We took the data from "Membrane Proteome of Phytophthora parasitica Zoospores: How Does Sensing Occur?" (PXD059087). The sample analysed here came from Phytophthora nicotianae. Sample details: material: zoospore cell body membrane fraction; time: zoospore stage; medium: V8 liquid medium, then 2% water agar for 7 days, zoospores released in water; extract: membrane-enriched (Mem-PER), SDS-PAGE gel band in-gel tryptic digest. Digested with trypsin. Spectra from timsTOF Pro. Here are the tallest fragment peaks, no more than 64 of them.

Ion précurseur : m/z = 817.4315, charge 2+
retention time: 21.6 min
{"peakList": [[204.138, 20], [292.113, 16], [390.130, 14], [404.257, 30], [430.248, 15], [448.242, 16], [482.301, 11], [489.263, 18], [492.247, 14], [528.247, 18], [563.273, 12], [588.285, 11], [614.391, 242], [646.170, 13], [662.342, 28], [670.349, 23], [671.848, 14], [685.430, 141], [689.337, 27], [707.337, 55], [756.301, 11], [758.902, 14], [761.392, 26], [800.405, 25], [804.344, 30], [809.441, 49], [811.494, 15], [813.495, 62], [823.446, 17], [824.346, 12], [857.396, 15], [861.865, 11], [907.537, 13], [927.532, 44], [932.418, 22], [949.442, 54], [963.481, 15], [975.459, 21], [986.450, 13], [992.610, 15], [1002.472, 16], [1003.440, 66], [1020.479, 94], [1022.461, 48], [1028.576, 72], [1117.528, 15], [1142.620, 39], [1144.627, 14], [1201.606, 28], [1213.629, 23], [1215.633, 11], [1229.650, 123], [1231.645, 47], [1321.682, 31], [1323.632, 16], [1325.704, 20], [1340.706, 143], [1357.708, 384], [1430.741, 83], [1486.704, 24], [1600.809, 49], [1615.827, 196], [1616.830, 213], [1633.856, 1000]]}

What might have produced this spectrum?
LYQSNTNQAPLSLGK - 99%

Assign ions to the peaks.
m/z 204.138: y(2)
m/z 404.257: y(4)
m/z 492.247: b(4)
m/z 588.285: b(5)-H2O
m/z 614.391: y(6)
m/z 670.349: y(13)-H2O^2
m/z 685.430: y(7)
m/z 689.337: b(6)-H2O
m/z 707.337: b(6)
m/z 804.344: b(7)-NH3
m/z 813.495: y(8)
m/z 927.532: y(9)
m/z 932.418: b(8)-NH3
m/z 949.442: b(8)
m/z 1002.472: b(9)-H2O
m/z 1003.440: b(9)-NH3
m/z 1020.479: b(9)
m/z 1028.576: y(10)
m/z 1117.528: b(10)
m/z 1142.620: y(11)
m/z 1229.650: y(12)
m/z 1340.706: y(13)-NH3
m/z 1357.708: y(13)
m/z 1430.741: b(13)
m/z 1633.856: p

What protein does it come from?
60S ribosomal protein L18-2 (AM587_10009808, A0A0W8BXI1), residues 96 to 110; the same sequence is also encoded elsewhere (other genes: 1).

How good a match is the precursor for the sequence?
Theoretical m/z 817.4308; mass error +0.8 ppm.

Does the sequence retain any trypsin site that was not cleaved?
The peptide contains none.

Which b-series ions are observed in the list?
b4, b6, b8, b9, b10 and b13.